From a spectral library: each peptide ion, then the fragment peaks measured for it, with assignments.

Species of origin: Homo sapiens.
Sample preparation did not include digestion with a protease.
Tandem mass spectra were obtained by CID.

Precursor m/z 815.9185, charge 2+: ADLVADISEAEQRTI
> 389.25;25 y3
> 399.22;19 b4
> 517.31;31 y4
> 646.35;57 y5
> 647.34;24
> 660.03;19
> 691.34;20 b13-NH3++
> 698.37;76 b7
> 699.37;25
> 699.85;80 b13++
> 700.35;100 b13++ M+1
> 700.84;24
> 717.39;54 y6
> 718.38;26
> 729.71;22
> 730.04;19
> 731.42;20
> 736.37;19
> 736.87;23
> 741.36;27 b14-H2O++
> 741.86;43 b14-NH3++
> 750.37;71 b14++
> 750.87;92 b14++ M+1
> 754.10;34
> 759.76;24
> 760.10;24
> 764.46;25
> 772.39;41
> 772.73;70
> 773.06;41
> 773.47;45
> 773.94;30
> 774.43;27
> 774.93;32
> 781.44;25
> 781.78;35
> 782.11;51
> 782.45;61
> 787.45;22
> 787.79;44
> 788.13;53
> 788.45;70
> 795.44;30
> 798.41;32
> 804.47;20
> 806.48;77
> 806.90;32 precursor-H2O++
> 807.39;52
> 810.14;30
> 810.47;36
> 846.43;28 y7
> 907.48;62
> 915.45;20 y8-H2O
> 933.46;88 y8
> 985.49;25 b10
> 1020.52;34
> 1094.06;37
> 1115.52;28
> 1161.57;25 y10
> 1232.62;44 y11
> 1233.60;23
> 1242.59;23 b12
> 1398.70;21 b13
> 1399.69;29 b13 M+1
Posterior probability: 0.99

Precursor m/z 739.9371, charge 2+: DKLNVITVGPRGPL
> 209.89;15
> 294.09;16
> 338.43;18
> 361.30;20
> 364.32;18
> 364.59;22
> 428.27;18
> 539.33;33 y5
> 592.80;21
> 596.35;91 y6
> 654.42;46
> 661.66;20
> 682.43;36 y13++
> 683.40;32 b6
> 687.87;19
> 695.43;37 y7
> 697.86;22
> 699.87;22
> 730.38;91
> 730.94;62 precursor-H2O++
> 731.39;100
> 772.27;20
> 796.47;66 y8
> 883.53;39 b8
> 896.00;20
> 909.55;75 y9
> 986.54;21
> 1122.67;21 y11
> 1230.60;19
> 1236.74;26
> 1473.67;23
Posterior probability: 0.99

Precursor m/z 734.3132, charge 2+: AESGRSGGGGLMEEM
> 192.92;8
> 261.09;16 y2-H2O
> 261.19;7
> 332.39;8
> 344.58;7
> 390.13;30 y3-H2O
> 391.35;9
> 429.10;9
> 501.24;13 b5
> 530.75;23 b12++
> 539.19;21 y4
> 554.96;8
> 595.27;33 b13++
> 595.76;9
> 634.28;44 y13++
> 634.69;7
> 645.30;13 b7
> 645.79;9
> 650.78;42 b14-H2O++
> 652.27;9 y5
> 659.79;100 b14++
> 715.13;9
> 725.31;27 precursor-H2O++
> 725.80;14 precursor-NH3++
> 754.50;9
> 816.35;9 b10
> 926.01;8
> 929.45;55 b11
> 1048.97;10
> 1049.23;9
> 1060.49;51 b12
> 1189.52;51 b13
> 1268.58;9
> 1280.18;14
> 1300.89;8
> 1399.65;9
> 1410.01;9
Posterior probability: 0.99

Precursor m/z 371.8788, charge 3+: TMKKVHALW
> 129.10;3
> 130.06;4
> 146.06;2
> 157.10;3
> 159.09;4 W immonium
> 175.12;3
> 187.09;2 y1-H2O
> 188.07;36
> 205.10;25 y1
> 214.19;5
> 215.20;6
> 231.64;4
> 233.09;3 b2
> 236.18;1
> 240.13;2
> 245.64;4
> 248.62;2
> 258.15;4
> 260.16;1
> 283.82;2
> 284.14;6
> 293.98;2
> 295.67;8
> 300.67;3
> 301.83;2
> 309.67;12
> 312.65;1
> 318.18;2 y2
> 321.71;5
> 339.23;5
> 342.20;2
> 343.25;3
> 350.87;4
> 353.28;1
> 356.54;38
> 357.21;23
> 360.20;2
> 362.24;2
> 362.65;5
> 362.74;4
> 363.21;4 b6++
> 365.88;32 precursor-H2O+++
> 398.73;5 b7++
> 416.78;3
> 429.70;3
> 432.26;2
> 441.27;15 y7++
> 446.27;6 b8-H2O++
> 455.21;2
> 455.27;100 b8++
> 463.79;6
> 464.28;10
> 467.30;7
> 469.26;3
> 484.29;2
> 490.28;1
> 490.78;5
> 492.79;21
> 496.24;14
> 506.79;3 y8++
> 508.25;1
> 547.30;4
> 567.28;3
> 677.44;9
Posterior probability: 0.99

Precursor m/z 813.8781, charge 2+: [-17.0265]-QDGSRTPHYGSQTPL
> 272.87;9
> 374.17;5 internal-GSQT
> 374.33;5
> 487.81;5
> 505.32;6
> 537.22;5
> 578.27;7
> 628.27;25 b6
> 640.27;17 b12-H2O++
> 649.28;29 b12++
> 668.79;6
> 669.29;9
> 673.79;5
> 677.79;29
> 681.79;13
> 685.80;15
> 690.80;100 b13-H2O++
> 699.80;65 b13++
> 700.85;21 y13++
> 739.35;7
> 748.33;9 b14++
> 791.87;9
> 795.36;9
> 795.87;12
> 796.36;20
> 804.88;47 precursor-H2O++
> 862.38;53 b8
> 999.48;17 y9
> 1000.51;10
> 1025.44;42 b9
> 1057.47;6
> 1082.48;11 b10
> 1171.52;6
> 1297.55;9 b12
> 1298.57;14 b12 M+1
> 1347.43;8
> 1380.60;14 b13-H2O
> 1381.63;9
> 1398.60;24 b13
> 1583.38;6
> 1605.72;6
Posterior probability: 0.99